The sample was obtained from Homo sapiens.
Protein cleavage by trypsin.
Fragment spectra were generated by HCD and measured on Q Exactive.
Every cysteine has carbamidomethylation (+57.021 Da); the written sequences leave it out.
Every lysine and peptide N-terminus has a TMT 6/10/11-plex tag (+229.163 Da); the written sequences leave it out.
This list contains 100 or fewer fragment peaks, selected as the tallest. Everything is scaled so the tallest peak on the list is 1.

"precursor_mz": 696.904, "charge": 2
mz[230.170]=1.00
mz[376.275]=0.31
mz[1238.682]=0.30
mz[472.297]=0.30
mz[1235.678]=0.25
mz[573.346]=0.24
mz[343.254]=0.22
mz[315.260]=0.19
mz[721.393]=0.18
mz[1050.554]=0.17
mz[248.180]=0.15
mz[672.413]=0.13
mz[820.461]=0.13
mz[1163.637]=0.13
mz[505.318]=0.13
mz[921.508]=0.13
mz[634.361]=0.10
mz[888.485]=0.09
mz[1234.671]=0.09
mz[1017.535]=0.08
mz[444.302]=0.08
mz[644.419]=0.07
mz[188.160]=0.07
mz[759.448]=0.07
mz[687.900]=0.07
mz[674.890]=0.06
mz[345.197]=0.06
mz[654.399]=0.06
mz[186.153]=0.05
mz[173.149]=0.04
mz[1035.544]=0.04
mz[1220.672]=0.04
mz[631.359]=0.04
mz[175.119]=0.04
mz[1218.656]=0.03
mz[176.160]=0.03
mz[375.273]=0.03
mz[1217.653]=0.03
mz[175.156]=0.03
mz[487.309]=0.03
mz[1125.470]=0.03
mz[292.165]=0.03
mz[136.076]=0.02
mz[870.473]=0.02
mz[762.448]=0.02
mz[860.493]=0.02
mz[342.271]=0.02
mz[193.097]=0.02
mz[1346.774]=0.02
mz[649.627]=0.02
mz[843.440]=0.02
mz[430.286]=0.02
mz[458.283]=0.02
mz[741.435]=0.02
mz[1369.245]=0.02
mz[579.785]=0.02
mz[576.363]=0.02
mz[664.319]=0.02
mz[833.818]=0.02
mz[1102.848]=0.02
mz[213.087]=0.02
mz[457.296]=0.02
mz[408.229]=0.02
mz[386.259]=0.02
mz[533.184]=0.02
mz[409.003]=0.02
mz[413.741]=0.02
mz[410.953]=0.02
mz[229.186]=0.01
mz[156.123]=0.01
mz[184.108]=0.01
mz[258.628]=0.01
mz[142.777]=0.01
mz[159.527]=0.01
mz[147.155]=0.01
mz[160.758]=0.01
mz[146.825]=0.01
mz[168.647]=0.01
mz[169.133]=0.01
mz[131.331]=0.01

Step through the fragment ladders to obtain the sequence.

The precursor m/z of 696.904 at charge 2+ translates to a neutral mass of 1391.793 Da.

The y series goes from the C-terminus, and its starting value is water plus a proton (19.018):
y1 376.275: +357.257 = K(+229.16)
y2 505.318: +129.043 = E
y3 634.361: +129.043 = E
y4 721.393: +87.032 = S
y5 820.461: +99.068 = V
y6 921.508: +101.047 = T
y7 1050.554: +129.046 = E
Step from the final y ion to the whole peptide (MH+): 342.25 = L/I with the terminal +229.16

Series: b; read from: N-terminus; start: a proton (1.007):
b1 343.254: +342.247 = L/I with the terminal +229.16
b2 472.297: +129.043 = E
b3 573.346: +101.049 = T
b4 672.413: +99.067 = V
b5 759.448: +87.035 = S
b6 888.485: +129.037 = E
b7 1017.535: +129.050 = E
MH+ - H2O - last b ion: 357.26 = K(+229.16)

The matched peptide is LETVSEEK, calculated mass 1391.791 Da. The mass differences alone cannot distinguish L from I.

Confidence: 99%
What each peak is: y1 376.275, y2 505.318, y3 634.361, y4 721.393, y5 820.461, y6 921.508, y7 1050.554, b1 343.254, b2 472.297, b3 573.346, b4 672.413, b5 759.448, b6 888.485, b7 1017.535, y2-H2O 487.309, b4-H2O 654.399, b5-H2O 741.435, b6-H2O 870.473, a1 315.260, a2 444.302, a4 644.419, a6 860.493, precursor-H2O^2+ 687.900, tag ion 230.170